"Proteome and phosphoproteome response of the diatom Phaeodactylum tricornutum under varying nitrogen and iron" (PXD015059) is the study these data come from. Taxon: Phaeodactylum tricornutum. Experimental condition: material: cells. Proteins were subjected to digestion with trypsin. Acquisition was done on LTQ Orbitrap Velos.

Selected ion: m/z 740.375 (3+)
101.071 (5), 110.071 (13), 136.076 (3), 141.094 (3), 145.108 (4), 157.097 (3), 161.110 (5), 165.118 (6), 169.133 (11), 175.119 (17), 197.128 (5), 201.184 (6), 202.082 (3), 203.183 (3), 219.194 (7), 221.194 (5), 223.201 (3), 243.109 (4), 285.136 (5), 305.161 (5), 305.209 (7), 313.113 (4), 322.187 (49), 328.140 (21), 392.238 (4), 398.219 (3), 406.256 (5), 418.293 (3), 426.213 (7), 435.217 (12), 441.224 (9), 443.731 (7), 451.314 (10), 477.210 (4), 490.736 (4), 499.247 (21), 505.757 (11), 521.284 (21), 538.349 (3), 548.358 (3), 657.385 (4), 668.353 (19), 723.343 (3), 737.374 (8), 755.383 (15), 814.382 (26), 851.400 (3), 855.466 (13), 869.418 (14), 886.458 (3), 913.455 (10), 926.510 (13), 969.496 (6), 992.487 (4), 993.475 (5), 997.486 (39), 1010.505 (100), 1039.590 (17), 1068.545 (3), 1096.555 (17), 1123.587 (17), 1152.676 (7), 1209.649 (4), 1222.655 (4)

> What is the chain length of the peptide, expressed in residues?
17 residues long.

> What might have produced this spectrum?
1) (itraq8)-TDFSNQVLPVGSNSFFR, fairly confident, 90%

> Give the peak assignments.
101.071 [imm Q], 157.097 [int(VG)], 169.133 [int(PV-CO)], 175.119 [y1], 197.128 [int(PV)], 202.082 [int(SN)], 243.109 [int(NQ)], 305.161 [y2-NH3], 322.187 [y2], 406.256 [b1], 477.210 [int(FSNQ)], 505.757 [y9^2], 521.284 [b2], 668.353 [b3], 737.374 [b4-H2O], 755.383 [b4], 814.382 [y7], 869.418 [b5], 913.455 [y8], 969.496 [a6], 992.487 [y9-H2O], 993.475 [y9-NH3], 997.486 [b6], 1010.505 [y9], 1096.555 [b7], 1123.587 [y10], 1209.649 [b8], 1222.655 [y11]

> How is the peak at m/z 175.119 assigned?
For m/z 175.119, the assignment is y1: the last residue (R), charge 1+.